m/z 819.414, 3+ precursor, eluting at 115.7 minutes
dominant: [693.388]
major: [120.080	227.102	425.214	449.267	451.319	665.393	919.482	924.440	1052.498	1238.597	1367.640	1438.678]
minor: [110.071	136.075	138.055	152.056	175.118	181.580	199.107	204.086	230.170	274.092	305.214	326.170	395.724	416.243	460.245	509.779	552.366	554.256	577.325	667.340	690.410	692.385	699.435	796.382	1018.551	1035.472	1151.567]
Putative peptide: [TMTpro]-GSPFPEVAESVQQELESYR
Confidence: 99%
Mods: a TMTpro tag on the N-terminus; Elemental formula: C102[13C]7H167N25[15N]2O37; Calculated mass: 2455.2192 Da; Intensity explained: 74%; Backbone bonds with an ion: 14 of 18; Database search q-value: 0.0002; Protein match: Sec1 family domain-containing protein 1 (Scfd1, Q8BRF7); Location: 328-346; Precursor neutral mass: 2455.220 Da; Residues whose order the peaks leave open: G1-S2, P3-F4, P5-E6, S17-Y18
Matched peaks: y1+ = 175.118, y3+ = 425.214, y4+ = 554.256, y5+ = 667.340, y6+ = 796.382, y7+ = 924.440, y8+ = 1052.498, y9+ = 1151.567, y10+ = 1238.597, y11+ = 1367.640, y12+ = 1438.678, b2+ = 449.267, b4+ = 693.388, b6+ = 919.482, b7+ = 1018.551, y8-NH3+ = 1035.472, a4+ = 665.393, internal PE-CO = 199.107, internal PE = 227.102, internal PEV = 326.170, imm F = 120.080, imm Y = 136.075, tag ion = 305.214

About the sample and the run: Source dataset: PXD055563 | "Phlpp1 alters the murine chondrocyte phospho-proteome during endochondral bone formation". Material from Mus musculus was analysed. Sample details: material: chondrocytes; extract: phosphopeptide enriched (Fe-NTA); fraction: 08. Enzymatic digestion was performed using trypsin. Which instrument? Orbitrap Fusion Lumos.